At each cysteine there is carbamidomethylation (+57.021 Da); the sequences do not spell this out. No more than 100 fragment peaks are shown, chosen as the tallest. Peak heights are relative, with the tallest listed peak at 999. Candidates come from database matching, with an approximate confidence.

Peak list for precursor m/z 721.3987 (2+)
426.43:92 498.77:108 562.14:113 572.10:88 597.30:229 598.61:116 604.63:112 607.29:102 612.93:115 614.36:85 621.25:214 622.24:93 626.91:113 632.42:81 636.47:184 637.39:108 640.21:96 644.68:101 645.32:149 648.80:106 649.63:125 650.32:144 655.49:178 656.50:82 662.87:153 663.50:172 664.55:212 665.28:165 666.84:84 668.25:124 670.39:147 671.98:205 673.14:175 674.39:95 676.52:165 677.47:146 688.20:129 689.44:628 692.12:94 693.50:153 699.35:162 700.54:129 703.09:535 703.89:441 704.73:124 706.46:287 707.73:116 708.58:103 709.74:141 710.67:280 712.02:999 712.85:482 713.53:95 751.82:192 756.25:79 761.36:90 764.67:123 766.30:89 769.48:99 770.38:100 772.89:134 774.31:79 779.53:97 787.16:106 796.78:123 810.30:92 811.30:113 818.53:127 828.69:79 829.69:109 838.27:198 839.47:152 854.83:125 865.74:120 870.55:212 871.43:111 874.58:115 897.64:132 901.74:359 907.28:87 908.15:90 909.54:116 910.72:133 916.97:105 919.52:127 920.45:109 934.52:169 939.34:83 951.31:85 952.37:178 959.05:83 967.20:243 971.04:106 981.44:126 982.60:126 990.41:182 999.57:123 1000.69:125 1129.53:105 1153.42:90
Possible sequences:
#1 LSLEETTASLHLK	very strong, 99%
Mods: none | Formula: C63H108N16O22 | Precursor error: +0.3 ppm | Explained intensity: 14% | Cleavages seen: 5 of 12 | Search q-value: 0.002 | Protein match: Water stress and hypersensitive response domain-containing protein (KP509_26G027600, A0A8T2RJ72) | Location: 186-198 | Species: Ceratopteris richardii
Peaks accounted for: [(572.10, "b5"), (597.30, "y5"), (668.25, "y6"), (712.02, "parent-H2O 2+"), (756.25, "b7-H2O"), (769.48, "y7"), (774.31, "b7"), (870.55, "y8"), (871.43, "y8 iso1"), (999.57, "y9")]

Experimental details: The sample was prepared from Ceratopteris richardii. Sample conditions: run type: fraction series; material: frond extract; extract: native extract, size exclusion chromatography. Peptides were generated by digestion with trypsin. Instrument: Orbitrap Fusion. Fragments were measured at unit resolution, so match them within 0.5 m/z.